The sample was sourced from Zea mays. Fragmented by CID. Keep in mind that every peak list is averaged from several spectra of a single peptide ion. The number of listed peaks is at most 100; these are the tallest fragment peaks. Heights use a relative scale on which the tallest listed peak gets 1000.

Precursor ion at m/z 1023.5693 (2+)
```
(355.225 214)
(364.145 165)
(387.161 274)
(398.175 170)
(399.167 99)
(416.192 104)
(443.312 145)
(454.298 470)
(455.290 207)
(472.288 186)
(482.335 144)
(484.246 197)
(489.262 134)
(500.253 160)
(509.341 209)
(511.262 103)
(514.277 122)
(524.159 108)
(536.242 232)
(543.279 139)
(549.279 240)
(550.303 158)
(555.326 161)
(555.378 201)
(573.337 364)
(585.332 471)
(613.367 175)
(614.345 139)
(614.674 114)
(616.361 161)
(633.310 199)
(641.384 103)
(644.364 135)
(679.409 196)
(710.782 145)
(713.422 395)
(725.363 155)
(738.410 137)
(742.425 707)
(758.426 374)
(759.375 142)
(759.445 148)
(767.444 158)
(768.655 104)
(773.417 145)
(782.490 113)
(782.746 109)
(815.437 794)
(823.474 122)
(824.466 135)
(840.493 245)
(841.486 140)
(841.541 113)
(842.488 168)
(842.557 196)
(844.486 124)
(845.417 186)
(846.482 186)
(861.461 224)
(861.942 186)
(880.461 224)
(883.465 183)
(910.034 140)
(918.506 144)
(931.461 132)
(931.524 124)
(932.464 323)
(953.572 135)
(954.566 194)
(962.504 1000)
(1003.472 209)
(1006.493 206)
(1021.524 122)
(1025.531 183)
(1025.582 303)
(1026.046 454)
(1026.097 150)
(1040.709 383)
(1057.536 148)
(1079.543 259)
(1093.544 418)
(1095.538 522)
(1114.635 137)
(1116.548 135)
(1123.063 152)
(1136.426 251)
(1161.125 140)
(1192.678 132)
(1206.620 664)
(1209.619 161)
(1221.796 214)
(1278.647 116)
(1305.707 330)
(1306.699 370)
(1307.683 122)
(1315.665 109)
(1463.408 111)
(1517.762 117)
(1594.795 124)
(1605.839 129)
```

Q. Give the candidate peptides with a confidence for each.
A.
* VLLQMGVVLMFGGQMPVVK 99%

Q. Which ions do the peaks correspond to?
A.
962.504: y9+
815.437: y8+
1206.620: y11+
585.332: b5+
454.298: b4+
1093.544: y10+
573.337: y5+
840.493: b8+
355.225: int(LLQ)
841.486: b8+ M+1
953.572: b9+
823.474: b8-NH3+
416.192: int(QMGV)

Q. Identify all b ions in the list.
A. b4, b5, b8 and b9.

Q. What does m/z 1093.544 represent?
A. The peak at m/z 1093.544 is assigned to y10+, which represents the last 10 residues (MFGGQMPVVK), charge 1+.

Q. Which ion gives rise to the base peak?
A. Ion: y9+. m/z: 962.504. Corresponds to the last 9 residues (FGGQMPVVK), charge 1+.